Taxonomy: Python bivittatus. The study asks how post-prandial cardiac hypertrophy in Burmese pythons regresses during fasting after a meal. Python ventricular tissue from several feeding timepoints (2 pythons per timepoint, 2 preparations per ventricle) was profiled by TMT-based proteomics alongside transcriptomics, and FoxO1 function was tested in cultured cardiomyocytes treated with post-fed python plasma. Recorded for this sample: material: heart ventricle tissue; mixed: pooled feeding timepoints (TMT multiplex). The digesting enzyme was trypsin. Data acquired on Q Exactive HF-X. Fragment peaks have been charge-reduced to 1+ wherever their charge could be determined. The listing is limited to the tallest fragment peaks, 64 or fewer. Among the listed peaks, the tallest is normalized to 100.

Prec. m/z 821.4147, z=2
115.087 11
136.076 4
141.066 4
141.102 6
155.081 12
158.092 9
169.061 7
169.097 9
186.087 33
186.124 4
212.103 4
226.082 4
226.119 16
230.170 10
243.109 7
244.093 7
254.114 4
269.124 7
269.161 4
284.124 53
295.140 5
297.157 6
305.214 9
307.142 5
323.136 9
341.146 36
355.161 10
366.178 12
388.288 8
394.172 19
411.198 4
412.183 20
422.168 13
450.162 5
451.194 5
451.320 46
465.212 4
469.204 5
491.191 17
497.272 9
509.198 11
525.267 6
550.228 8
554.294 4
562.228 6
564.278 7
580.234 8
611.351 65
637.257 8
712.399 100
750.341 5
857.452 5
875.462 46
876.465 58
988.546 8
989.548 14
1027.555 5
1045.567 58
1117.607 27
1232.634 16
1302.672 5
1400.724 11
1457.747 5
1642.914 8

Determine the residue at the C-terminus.
Lysine, symbol K.

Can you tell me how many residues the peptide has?
13 amino acid residues.

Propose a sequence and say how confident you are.
1. NAGPADAGLYTC(+57.02)K(+304.21) [99%]

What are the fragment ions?
136.08 imm Y | 141.10 int(PA-CO) | 155.08 int(GP) | 158.09 a2+ | 169.06 b2-NH3+ | 169.10 int(PA) | 186.09 b2+ | 226.08 b3-NH3+ | 226.12 int(AGP) | 243.11 b3+ | 244.09 int(DAG) | 284.12 int(PAD) | 297.16 int(AGPA) | 305.21 whole tag | 323.14 b4-NH3+ | 341.15 int(GPAD) | 355.16 int(PADA) | 394.17 b5-NH3+ | 411.20 b5+ | 412.18 int(PADAG) | 451.32 y1+ | 509.20 b6-NH3+ | 525.27 int(PADAGL) | 580.23 b7-NH3+ | 611.35 y2+ | 637.26 b8-NH3+ | 712.40 y3+ | 750.34 b9-NH3+ | 857.45 y4-H2O+ | 875.46 y4+ | 988.55 y5+ | 1027.56 y6-H2O+ | 1045.57 y6+ | 1302.67 y9+

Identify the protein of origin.
Titin (TTN, A0A9F5I8Y1), residues 7862 to 7874.

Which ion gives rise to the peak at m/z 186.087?
The peak at m/z 186.087 comes from b2+, that is, the first 2 residues (NA), charge 1+.